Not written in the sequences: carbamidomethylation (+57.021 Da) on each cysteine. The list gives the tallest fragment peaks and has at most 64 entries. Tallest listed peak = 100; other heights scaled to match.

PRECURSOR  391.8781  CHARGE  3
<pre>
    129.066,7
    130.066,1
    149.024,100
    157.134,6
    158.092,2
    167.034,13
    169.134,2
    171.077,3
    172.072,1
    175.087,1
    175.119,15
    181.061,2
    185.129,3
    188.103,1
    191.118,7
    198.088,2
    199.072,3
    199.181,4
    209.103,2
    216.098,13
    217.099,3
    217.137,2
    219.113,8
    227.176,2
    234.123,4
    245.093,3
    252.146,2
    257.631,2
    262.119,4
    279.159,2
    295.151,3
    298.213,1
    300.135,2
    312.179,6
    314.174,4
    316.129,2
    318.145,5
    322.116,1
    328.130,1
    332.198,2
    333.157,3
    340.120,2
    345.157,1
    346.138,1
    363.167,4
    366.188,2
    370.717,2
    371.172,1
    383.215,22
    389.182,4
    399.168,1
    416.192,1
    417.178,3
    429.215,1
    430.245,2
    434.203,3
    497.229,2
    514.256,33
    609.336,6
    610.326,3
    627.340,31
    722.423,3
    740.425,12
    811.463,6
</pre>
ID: TNFAILMAHR (near certain)
Formula: C52H84N16O13S
Calculated mass: 1172.6124 Da
Precursor mass error: +0.0 ppm
Intensity explained: 56%
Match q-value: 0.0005
Measured neutral mass: 1172.612 Da
Order not fixed by the main ion series: T1-N2
Peak assignments: 175.119 -> y1 | 312.179 -> y2 | 383.215 -> y3 | 514.256 -> y4 | 257.631 -> y4++ | 627.340 -> y5 | 314.174 -> y5++ | 740.425 -> y6 | 370.717 -> y6++ | 811.463 -> y7 | 216.098 -> b2 | 363.167 -> b3 | 434.203 -> b4 | 158.092 -> y1-NH3 | 295.151 -> y2-NH3 | 366.188 -> y3-NH3 | 497.229 -> y4-NH3 | 198.088 -> b2-H2O | 199.072 -> b2-NH3 | 345.157 -> b3-H2O | 346.138 -> b3-NH3 | 416.192 -> b4-H2O | 417.178 -> b4-NH3 | 188.103 -> a2 | 157.134 -> int. AI-CO | 185.129 -> int. AI | 191.118 -> int. FA-CO | 199.181 -> int. IL-CO | 209.103 -> int. AH | 219.113 -> int. FA | 227.176 -> int. IL | 234.123 -> int. NF-CO | 262.119 -> int. NF | 298.213 -> int. AIL | 332.198 -> int. FAI | 333.157 -> int. NFA

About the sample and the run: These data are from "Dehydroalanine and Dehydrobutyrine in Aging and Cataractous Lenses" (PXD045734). Sample species: Homo sapiens. Experimental condition: material: lens fiber cells; extract: urea-insoluble fraction. The protein sample was treated with trypsin for digestion. The spectra come from Q Exactive, and fragmentation was by HCD.